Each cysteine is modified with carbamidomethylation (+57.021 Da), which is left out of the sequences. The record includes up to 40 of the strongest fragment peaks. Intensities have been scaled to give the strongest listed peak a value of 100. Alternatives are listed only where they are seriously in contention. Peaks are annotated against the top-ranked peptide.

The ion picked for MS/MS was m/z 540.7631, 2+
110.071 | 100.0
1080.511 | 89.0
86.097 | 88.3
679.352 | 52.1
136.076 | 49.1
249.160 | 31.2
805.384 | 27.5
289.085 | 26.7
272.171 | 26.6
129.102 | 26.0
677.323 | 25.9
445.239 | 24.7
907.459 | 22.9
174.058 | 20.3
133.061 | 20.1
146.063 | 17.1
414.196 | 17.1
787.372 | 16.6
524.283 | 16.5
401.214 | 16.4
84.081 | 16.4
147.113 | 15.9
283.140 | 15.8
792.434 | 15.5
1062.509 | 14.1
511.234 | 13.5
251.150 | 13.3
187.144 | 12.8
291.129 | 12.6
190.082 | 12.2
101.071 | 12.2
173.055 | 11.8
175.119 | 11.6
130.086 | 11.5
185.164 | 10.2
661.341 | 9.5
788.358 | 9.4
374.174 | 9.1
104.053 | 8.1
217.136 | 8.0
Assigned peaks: y1 (147.113) | y5 (445.239) | y7 (679.352) | y8 (792.434) | y9 (907.459) | b1 (174.058) | b2 (289.085) | y1-H2O (129.102) | y1-NH3 (130.086) | y6-H2O (524.283) | y7-H2O (661.341) | a1 (146.063) | a3 (374.174) | p (1080.511) | int LH (251.150) | immonium K-NH3 (84.081) | immonium L/I (86.097) | immonium M (104.053) | immonium H (110.071)
Matches: {"[Acetyl]-MDLHPPGGSK": "almost certain, 99%"}
Modifications: acetylation on the N-terminus | Molecular formula: C46H73N13O15S | Calculated monoisotopic mass: 1079.5070 Da | Precursor error: +4.3 ppm | Matched intensity: 61% | Bond coverage: 5 of 9 | Observed mass: 1079.512 Da | Residues the ladder does not order: H4-P5, P6-S9

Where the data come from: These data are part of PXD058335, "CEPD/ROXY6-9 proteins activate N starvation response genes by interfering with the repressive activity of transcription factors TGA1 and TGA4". Material from Arabidopsis thaliana was analysed. Sample conditions: strain: Col-0; material: root; treatment: biotin 150 µM, 1 h; extract: streptavidin pull-down of biotinylated proteins. Digestion protease: trypsin. Data were collected on Q Exactive HF. The peak lists were processed by MaxQuant, which moves fragments of known charge to their 1+ m/z.